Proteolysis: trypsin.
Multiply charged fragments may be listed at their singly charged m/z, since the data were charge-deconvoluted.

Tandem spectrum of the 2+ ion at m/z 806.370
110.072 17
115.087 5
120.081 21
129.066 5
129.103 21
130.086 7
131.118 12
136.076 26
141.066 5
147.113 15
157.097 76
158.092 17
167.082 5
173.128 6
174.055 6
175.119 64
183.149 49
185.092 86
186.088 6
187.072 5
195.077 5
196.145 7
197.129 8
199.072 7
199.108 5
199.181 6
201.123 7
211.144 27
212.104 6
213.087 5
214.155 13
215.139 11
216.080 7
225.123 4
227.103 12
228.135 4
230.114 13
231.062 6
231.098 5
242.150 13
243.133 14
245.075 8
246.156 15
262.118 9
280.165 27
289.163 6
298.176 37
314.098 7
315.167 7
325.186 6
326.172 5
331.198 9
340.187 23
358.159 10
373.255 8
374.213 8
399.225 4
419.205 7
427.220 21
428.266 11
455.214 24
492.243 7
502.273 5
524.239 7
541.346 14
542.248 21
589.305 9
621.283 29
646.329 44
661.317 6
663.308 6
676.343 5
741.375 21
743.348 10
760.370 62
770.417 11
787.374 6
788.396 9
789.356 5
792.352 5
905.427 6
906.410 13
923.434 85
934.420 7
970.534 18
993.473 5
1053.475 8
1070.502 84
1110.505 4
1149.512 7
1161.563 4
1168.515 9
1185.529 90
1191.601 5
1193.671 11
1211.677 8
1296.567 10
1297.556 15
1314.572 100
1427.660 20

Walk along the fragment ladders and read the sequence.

Precursor m/z 806.370, charge 2+, neutral mass 1610.725 Da.

From a start of water plus a proton (19.018), the y ions read from the C-terminal end:
y1 175.119: +156.101 = R
y2 246.156: +71.037 = A
y3 374.213: +128.057 = Q
y4 502.273: +128.060 = Q
y5 589.305: +87.032 = S
y6 646.329: +57.024 = G
y7 760.370: +114.041 = N
y8 923.434: +163.064 = Y
y9 1070.502: +147.068 = F
y10 1185.529: +115.027 = D
y11 1314.572: +129.043 = E
y12 1427.660: +113.088 = L/I
What remains between the final y ion and the whole peptide (MH+)? 184.07 = a gap, perhaps P + S

The b ladder begins at 1.007 (a proton) and is read from the N-terminus:
b2 185.092: +184.085 = a gap, perhaps P + S
b3 298.176: +113.084 = L/I
b4 427.220: +129.044 = E
b5 542.248: +115.028 = D

What the steps support is [184.085]LEDFYNGSQQAR; they leave the rest open. Each L may be isoleucine.

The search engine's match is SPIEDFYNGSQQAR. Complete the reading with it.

184.085 = SP (calculated 184.085)
Total: 1610.732 Da calculated, 1610.725 Da from the precursor.

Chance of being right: 99%
Matched peaks:
1314.572,y11
1185.529,y10
185.092,b2
923.434,y8
1070.502,y9
157.097,a2
175.119,y1
760.370,y7
183.149,int(PI-CO)
646.329,y6
298.176,b3
211.144,int(PI)
280.165,b3-H2O
136.076,immonium Y
455.214,int(PIED)
340.187,int(PIE)
542.248,b5
120.081,immonium F
427.220,b4
1427.660,y12
158.092,y1-NH3
1297.556,y11-NH3
246.156,y2
243.133,int(IE)
906.410,y8-NH3
215.139,int(IE-CO)
358.159,int(IED)
743.348,y7-NH3
1296.567,y11-H2O
589.305,y5
1053.475,y9-NH3
374.213,y3
245.075,int(ED)
524.239,b5-H2O
905.427,y8-H2O
502.273,y4
167.082,b2-H2O
399.225,a4
225.123,int(IE-H2O)